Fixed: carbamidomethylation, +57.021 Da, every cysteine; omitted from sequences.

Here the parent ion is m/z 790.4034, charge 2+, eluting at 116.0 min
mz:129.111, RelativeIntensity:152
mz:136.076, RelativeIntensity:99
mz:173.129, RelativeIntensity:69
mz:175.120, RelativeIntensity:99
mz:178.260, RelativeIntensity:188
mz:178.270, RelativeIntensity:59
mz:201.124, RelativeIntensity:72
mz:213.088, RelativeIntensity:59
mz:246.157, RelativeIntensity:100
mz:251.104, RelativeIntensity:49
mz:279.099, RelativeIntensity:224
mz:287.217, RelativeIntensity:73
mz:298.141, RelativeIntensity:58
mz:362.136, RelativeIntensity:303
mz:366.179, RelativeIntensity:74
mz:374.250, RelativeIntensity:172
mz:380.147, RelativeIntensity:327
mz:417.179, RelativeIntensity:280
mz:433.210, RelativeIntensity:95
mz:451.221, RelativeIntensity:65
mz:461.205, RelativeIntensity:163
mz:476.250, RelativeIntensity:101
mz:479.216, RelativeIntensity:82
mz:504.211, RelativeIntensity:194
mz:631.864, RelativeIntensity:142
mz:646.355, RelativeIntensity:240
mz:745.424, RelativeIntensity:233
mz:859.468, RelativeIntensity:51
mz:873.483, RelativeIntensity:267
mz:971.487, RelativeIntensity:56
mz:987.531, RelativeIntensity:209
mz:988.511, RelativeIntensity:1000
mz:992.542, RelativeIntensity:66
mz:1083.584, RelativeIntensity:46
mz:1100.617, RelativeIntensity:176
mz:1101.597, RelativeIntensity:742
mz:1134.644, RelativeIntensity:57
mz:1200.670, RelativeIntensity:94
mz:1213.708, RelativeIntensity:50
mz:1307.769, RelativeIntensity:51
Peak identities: 175.120 is y1 +R | 246.157 is y2 +A | 476.250 is y4 +TE | 646.355 is y6 +GI | 745.424 is y7 +V | 873.483 is y8 +Q | 988.511 is y9 +N[Deamidated] | 1101.597 is y10 +I | 1200.670 is y11 +V | 279.099 is b2 +YD | 380.147 is b3 +T | 479.216 is b4 +V | 971.487 is y9-NH3 | 1083.584 is y10-H2O | 362.136 is b3-H2O | 461.205 is b4-H2O | 251.104 is a2 | 451.221 is a4 | 173.129 is int(TV-CO) | 201.124 is int(TV) | 136.076 is Imm-Y
Best match: YDTVIN[Deamidated]QVGITEAR (prob. 98%)
Molecular formula: C68H110N18O25 | Precursor error: +2.1 ppm | Share of listed intensity explained: 67% | From protein: Probable amino acid ABC transporter, substrate-binding protein (RHE_CH04006, Q2K336) | Order taken from the database: Y1-D2, G9-I10, T11-E12

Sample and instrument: Sample: Rhizobium etli CFN 42. Sample conditions: strain: CFN42; material: bacteroids from root nodules; setting: symbiosis with Phaseolus vulgaris; time: 18 days post-inoculation. enzyme=trypsin. Precursors were fragmented using HCD; instrument: LTQ.